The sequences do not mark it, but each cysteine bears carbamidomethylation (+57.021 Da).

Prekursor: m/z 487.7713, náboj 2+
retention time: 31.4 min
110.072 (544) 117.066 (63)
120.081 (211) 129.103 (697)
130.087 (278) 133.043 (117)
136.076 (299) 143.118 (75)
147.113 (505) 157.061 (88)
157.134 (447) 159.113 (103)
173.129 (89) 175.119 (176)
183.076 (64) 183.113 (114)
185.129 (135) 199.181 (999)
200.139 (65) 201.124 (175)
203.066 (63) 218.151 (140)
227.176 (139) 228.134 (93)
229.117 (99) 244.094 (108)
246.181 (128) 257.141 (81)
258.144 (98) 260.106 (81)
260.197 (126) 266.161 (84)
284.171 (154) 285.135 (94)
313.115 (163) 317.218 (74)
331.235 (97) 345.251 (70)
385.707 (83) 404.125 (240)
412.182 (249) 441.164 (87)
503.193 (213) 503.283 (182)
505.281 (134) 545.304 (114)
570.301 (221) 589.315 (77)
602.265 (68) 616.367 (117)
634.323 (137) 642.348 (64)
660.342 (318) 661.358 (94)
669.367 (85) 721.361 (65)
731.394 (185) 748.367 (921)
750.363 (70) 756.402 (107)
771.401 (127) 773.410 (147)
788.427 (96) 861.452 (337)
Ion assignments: 129.10 y1-H2O | 130.09 y1-NH3 | 133.04 immonium C(cam) | 147.11 y1 | 199.18 a2 | 227.18 b2 | 246.18 y2 | 345.25 y3 | 404.13 int NEC | 503.19 int NECV | 505.28 y4 | 634.32 y5 | 748.37 y6 | 861.45 y7
Putative peptide: IINECVVK (prob. 0.50); alternatively ILNECVVK (prob. 0.50)
I/L variants: identical fragment masses.

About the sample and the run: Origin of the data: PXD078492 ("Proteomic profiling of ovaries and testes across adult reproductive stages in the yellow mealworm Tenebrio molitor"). The biological material was derived from Tenebrio molitor. Conditions of this sample: material: ovary; time: 1 days post-eclosion. The proteins underwent trypsin digestion. The mass spectrometer used was Q Exactive HF, with HCD as the fragmentation method.